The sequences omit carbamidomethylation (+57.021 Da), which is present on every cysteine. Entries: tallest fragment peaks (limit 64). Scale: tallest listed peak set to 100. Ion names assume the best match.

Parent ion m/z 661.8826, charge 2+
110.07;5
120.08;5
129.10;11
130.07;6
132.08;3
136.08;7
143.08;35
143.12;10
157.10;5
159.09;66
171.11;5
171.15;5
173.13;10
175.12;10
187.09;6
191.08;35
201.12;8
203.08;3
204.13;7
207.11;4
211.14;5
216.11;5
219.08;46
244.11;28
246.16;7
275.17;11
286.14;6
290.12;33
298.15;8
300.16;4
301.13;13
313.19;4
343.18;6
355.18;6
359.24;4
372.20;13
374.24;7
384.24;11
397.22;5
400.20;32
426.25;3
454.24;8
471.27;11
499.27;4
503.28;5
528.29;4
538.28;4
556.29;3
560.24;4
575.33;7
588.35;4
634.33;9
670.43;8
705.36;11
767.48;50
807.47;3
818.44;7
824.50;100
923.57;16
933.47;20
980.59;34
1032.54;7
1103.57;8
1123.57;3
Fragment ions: 824.50 y8; 159.09 imm. W; 767.48 y7; 980.59 y10; 400.20 b4; 244.11 internal GW; 923.57 y9; 301.13 internal GWG; 372.20 a4; 384.24 y7++; 129.10 a2; 471.27 a5; 175.12 y1; 670.43 y6; 246.16 y2; 575.33 y11-NH3++; 343.18 b3; 157.10 b2; 216.11 internal GW-CO; 528.29 a6; 499.27 b5; 538.28 b6-H2O; 359.24 y3; 807.47 y8-NH3; 556.29 b6
Shortlist: {"VGWGVGPPTIIAR": "confident, 99%"}
Mods: none | Elemental formula: C62H99N17O15 | Calculated monoisotopic mass: 1321.7507 Da | Precursor error: -0.0 ppm | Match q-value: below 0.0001 | Source protein: Aminotransferase, class I (MXAN_0531, Q1DEX3) | Measured neutral mass: 1321.751 Da | Order taken from the database: V1-G2, P8-I10
Probably mixed in: SMAVDLAMEVAGK (2+, m/z 661.33): 204.13 y2; 219.08 b2; 275.17 y3; 290.12 b3; 374.24 y4; 503.28 y5; 634.33 y6; 705.36 y7; 818.44 y8; 933.47 y9; 1032.54 y10; 1103.57 y11

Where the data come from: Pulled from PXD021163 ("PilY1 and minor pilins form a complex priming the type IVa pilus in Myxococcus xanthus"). The sample is from Myxococcus xanthus DK 1622. Sample conditions: strain: DK1622 derivative. Enzyme used for proteolysis: trypsin. The instrument used was Q Exactive.